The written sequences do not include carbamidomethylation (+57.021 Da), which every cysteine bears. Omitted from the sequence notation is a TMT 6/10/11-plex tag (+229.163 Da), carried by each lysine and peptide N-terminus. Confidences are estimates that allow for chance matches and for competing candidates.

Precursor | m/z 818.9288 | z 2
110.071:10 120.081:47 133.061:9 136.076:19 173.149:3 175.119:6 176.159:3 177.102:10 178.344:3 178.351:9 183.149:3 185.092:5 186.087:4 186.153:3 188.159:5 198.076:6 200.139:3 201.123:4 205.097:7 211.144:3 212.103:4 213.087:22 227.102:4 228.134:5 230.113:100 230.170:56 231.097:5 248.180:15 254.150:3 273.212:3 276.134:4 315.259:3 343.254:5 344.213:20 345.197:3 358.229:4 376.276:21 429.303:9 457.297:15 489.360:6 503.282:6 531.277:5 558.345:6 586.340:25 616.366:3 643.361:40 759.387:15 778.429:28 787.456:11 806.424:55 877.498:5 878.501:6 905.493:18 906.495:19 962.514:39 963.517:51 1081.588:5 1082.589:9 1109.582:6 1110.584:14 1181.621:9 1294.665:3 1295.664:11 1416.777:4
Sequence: NLEGYVGFANLPN, high, 99%
Mods: only the fixed ones | Monoisotopic mass: 1635.8460 Da | Bonds covered: 11 of 12 | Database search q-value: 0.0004 | Precursor neutral mass: 1635.843 Da
Peak annotations: 120.081 (Imm-F), 133.061 (y1), 136.076 (Imm-Y), 177.102 (int. GF-CO), 183.149 (int. LP-CO), 186.087 (int. AN), 200.139 (int. NL-CO), 205.097 (int. GF), 211.144 (int. LP), 212.103 (y2-H2O), 213.087 (y2-NH3), 228.134 (int. NL), 230.113 (y2), 230.170 (tag ion), 276.134 (int. GFA), 344.213 (b1), 429.303 (a2), 457.297 (b2), 558.345 (a3), 586.340 (b3), 643.361 (b4), 778.429 (a5), 806.424 (b5), 877.498 (a6), 905.493 (b6), 906.495 (b6 isotope), 962.514 (b7), 1081.588 (a8), 1109.582 (b8), 1294.665 (b10)

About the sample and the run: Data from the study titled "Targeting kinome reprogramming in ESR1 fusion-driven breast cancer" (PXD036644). The study covers Homo sapiens and Mus musculus. Sample conditions: material: patient-derived xenograft tumor; clinical group: ER-positive breast cancer; fraction: 05. Proteins were subjected to digestion with trypsin. MS2 spectra: HCD, acquired on LTQ Orbitrap.